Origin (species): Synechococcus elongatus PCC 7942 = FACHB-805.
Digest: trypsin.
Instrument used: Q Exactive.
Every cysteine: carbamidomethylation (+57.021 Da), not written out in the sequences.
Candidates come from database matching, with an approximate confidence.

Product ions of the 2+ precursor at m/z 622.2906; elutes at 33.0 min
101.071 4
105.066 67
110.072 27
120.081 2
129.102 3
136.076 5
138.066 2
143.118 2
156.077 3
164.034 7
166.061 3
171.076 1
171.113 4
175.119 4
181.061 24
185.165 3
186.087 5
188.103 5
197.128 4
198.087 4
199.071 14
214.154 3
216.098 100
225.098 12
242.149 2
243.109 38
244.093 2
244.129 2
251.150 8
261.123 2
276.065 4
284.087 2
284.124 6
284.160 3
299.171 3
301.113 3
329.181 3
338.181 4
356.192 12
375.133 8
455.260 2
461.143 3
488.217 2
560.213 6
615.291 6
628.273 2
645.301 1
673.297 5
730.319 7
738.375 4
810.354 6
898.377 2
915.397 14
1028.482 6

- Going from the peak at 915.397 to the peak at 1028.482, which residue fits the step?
  The spacing comes out at 113.085. That corresponds to leucine or isoleucine (L/I), residue mass 113.084.

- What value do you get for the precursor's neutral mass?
  It is 1242.567 Da, since (m/z − 1.00728) × 2 gives that value.

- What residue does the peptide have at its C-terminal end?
  The residue is serine (S).

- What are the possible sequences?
  SQIGQDCVIHS
Reliability: very high, 99%

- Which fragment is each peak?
  243.109 (y2); 356.192 (y3); 455.260 (y4); 615.291 (y5); 730.319 (y6); 915.397 (y8); 1028.482 (y9); 216.098 (b2); 329.181 (b3); 225.098 (y2-H2O); 338.181 (y3-H2O); 898.377 (y8-NH3); 198.087 (b2-H2O); 199.071 (b2-NH3); 188.103 (a2); 143.118 (internal IG-CO); 171.113 (internal IG); 186.087 (internal GQ); 214.154 (internal QI-CO); 242.149 (internal QI); 244.093 (internal QD); 251.150 (internal IH); 276.065 (internal DC); 299.171 (internal QIG); 301.113 (internal GQD); 375.133 (internal DCV); 461.143 (internal GQDC); 488.217 (internal DCVI); 101.071 (Q immonium); 110.072 (H immonium)

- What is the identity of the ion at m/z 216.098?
  m/z 216.098 represents b2, namely the first 2 residues (SQ), charge 1+.

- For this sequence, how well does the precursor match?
  Expected m/z 622.2904; deviation +0.3 ppm.